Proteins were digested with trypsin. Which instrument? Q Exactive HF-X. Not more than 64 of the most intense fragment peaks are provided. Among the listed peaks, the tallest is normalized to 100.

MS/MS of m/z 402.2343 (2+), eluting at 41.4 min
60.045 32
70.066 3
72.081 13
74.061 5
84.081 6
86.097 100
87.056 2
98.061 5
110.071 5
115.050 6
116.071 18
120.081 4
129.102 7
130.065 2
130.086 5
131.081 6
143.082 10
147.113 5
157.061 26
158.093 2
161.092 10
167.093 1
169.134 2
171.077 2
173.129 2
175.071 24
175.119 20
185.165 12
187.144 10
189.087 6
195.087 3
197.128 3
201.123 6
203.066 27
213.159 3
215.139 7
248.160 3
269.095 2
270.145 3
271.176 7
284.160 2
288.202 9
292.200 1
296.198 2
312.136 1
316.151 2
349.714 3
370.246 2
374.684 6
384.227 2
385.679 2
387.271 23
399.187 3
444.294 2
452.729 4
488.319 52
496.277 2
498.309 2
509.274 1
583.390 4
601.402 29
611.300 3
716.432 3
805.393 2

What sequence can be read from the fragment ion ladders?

The uncharged mass of the precursor at m/z 402.2343 (2+) is 802.454 Da.

y ions, from the C-terminus, starting at water plus a proton (19.018):
y1 175.119: +156.101 = R
y2 288.202: +113.083 = L/I
y3 387.271: +99.069 = V
y4 488.319: +101.048 = T
y5 601.402: +113.083 = L/I
y6 716.432: +115.030 = perhaps D
Mass difference, last y ion to MH+: 87.03 = S

b series, N-terminal end first, starting from the mass of a proton (1.007):
b2 203.066: +202.059 = a gap (could be A + M, or C + V, or D + S, in either order)
b3 316.151: +113.085 = L/I

These singly charged ions give only part of the sequence: S[gap 115.030]LTVLR. Each L may be isoleucine.

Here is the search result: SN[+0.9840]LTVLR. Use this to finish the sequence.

The gap of 115.030 is N[+0.9840], calculated 115.027.
The peptide's calculated mass is 802.455 Da.

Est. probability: 0.99
Interpreted peaks:
- a1, 60.05
- V immonium, 72.08
- T immonium, 74.06
- L/I immonium, 86.10
- y1-NH3, 158.09
- int. TV-CO, 173.13
- a2, 175.07
- y1, 175.12
- int. VL-CO, 185.17
- int. LT-CO, 187.14
- int. LT-H2O, 197.13
- int. TV, 201.12
- b2, 203.07
- int. VL, 213.16
- int. LT, 215.14
- y2-NH3, 271.18
- y2, 288.20
- y5-H2O^2, 292.20
- b3, 316.15
- y6-H2O^2, 349.71
- y3-NH3, 370.25
- y3, 387.27
- b4-H2O, 399.19
- y4, 488.32
- y5-H2O, 583.39
- y5, 601.40
- y6, 716.43